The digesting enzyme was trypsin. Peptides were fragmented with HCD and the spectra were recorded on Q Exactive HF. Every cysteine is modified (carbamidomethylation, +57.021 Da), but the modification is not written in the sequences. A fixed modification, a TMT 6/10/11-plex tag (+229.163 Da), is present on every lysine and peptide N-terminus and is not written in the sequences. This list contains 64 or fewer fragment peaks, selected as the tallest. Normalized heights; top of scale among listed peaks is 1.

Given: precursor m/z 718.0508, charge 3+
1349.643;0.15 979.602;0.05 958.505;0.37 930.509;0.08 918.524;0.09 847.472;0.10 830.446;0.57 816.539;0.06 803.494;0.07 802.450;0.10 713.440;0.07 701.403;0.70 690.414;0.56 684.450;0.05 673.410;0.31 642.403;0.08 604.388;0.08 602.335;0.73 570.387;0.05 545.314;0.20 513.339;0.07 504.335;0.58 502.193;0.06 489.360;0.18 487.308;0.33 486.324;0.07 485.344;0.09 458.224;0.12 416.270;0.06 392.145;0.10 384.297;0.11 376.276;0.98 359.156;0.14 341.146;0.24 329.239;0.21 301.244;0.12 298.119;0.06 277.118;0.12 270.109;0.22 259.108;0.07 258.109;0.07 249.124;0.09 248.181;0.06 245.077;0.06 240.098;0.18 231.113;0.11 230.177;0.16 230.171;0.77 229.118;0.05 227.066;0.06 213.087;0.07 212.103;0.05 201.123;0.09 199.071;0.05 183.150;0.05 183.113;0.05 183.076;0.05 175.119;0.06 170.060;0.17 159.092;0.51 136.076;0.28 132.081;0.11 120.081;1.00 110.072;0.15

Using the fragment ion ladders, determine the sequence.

The precursor is at m/z 718.0508, its charge is 3+, and its neutral mass is 2151.131 Da.

y-ion series, C-terminus onward, starting at 19.018 (water plus a proton):
y1 376.276: +357.258 = K(+229.16)
y2 504.335: +128.059 = Q
y3 690.414: +186.079 = W
y4 803.494: +113.080 = L/I
y5 918.524: +115.030 = D
Gap between the last y ion and the whole peptide (MH+): 1233.61 = an unread stretch

The b ladder begins at 1.007 (a proton) and is read from the N-terminus:
b1 329.239: +328.232 = V with the terminal +229.16
b2 416.270: +87.031 = S
b3 545.314: +129.044 = E
b4 602.335: +57.021 = G
b5 701.403: +99.068 = V
b6 830.446: +129.043 = E
b7 958.505: +128.059 = Q
b? 1349.643: +391.138 = an unread stretch

Between the cleavages of b 958.505 and y 918.524, by the precursor mass: 276.12 = perhaps E + F (order unknown)

These steps get as far as VSEGVEQ(276.12 Da)DLWQK, leaving the gaps open. I and L are not distinguished.

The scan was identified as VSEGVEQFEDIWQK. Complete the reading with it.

FE accounts for the 276.12 gap (calc. 276.111).
Peptide mass: 2151.125 Da (calculated).

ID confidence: 0.99
Peaks accounted for: 120.081: imm(F), 159.092: imm(W), 201.123: VE-CO internal, 227.066: ED-H2O internal, 229.118: VE internal, 230.171: whole tag, 240.098: EQ-H2O internal, 245.077: ED internal, 249.124: FE-CO internal, 258.109: EQ internal, 259.108: FE-H2O internal, 277.118: FE internal, 301.244: a_1, 329.239: b_1, 376.276: y_1, 392.145: FED internal, 416.270: b_2, 486.324: y_2-H2O, 487.308: y_2-NH3, 504.335: y_2, 545.314: b_3, 602.335: b_4, 673.410: a_5, 690.414: y_3, 701.403: b_5, 802.450: a_6, 803.494: y_4, 830.446: b_6, 918.524: y_5, 930.509: a_7, 958.505: b_7, 1349.643: b_10